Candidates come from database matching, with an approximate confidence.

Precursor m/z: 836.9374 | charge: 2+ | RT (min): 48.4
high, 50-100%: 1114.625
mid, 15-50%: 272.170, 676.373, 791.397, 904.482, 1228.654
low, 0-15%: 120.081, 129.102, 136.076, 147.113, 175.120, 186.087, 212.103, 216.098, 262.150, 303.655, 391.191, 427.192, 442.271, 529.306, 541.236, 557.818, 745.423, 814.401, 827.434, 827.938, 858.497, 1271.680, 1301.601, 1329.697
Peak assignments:
  175.120 y1
  272.170 y2
  442.271 y4
  529.306 y5
  676.373 y6
  791.397 y7
  904.482 y8
  1114.625 y10
  557.818 y10 2+
  1228.654 y11
  1329.697 y12
  212.103 b3-H2O
  427.192 b5-H2O
  541.236 b6-H2O
  827.938 precursor-H2O 2+
  186.087 AN internal
  216.098 NT internal
  120.081 Imm-F
Best match: ASANTNPLLDFSGLPR
Probability correct: 99%
Molecular formula: C73H117N21O24; Backbone bonds with an ion: 10 of 15; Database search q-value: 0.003; Peptide ends: one end was not made by the enzyme; Order taken from the database: A1-N4, P7-L8, G13-L14

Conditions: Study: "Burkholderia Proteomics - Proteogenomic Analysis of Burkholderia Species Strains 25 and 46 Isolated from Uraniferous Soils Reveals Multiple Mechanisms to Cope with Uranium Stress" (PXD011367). Sample: Burkholderia sp. H5.7(2011). The sample: strain: SRS-46; genome: SAMN08567954; material: cells; treatment: uranyl nitrate; dose: 1000 µM uranium; time: 1 day; medium: 4 M medium with 0.04% yeast extract. The peptides result from digestion with trypsin. The experiment used Q Exactive as its mass spectrometer.